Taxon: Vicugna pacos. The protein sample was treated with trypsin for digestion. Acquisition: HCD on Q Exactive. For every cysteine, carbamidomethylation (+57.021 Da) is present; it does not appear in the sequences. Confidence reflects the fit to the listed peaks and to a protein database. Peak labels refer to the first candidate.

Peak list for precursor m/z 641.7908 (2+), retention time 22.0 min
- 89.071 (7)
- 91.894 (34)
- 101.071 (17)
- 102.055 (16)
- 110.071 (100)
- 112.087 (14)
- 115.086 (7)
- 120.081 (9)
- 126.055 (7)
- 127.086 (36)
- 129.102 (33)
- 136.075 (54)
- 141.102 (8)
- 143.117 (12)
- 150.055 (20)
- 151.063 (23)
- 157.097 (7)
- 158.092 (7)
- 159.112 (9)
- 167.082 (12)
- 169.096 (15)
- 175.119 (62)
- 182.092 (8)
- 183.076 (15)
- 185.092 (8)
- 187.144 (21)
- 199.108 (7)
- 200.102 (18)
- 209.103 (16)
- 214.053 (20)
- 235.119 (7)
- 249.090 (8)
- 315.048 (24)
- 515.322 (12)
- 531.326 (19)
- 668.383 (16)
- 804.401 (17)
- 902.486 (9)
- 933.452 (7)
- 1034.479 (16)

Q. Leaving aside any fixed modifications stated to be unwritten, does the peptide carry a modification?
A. The answer is yes: oxidation on M2.

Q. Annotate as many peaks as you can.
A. 175.119 -> y1 +R; 515.322 -> y5; 804.401 -> y7 +CE; 933.452 -> y8 +E; 1034.479 -> y9 +T; 249.090 -> b2 +TM[Oxidation]; 158.092 -> y1-NH3; 185.092 -> b2-CH4SO; 102.055 -> imm E; 112.087 -> imm R-NH3

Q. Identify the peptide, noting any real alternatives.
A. TM[Oxidation]TECEAGVLR [0.99]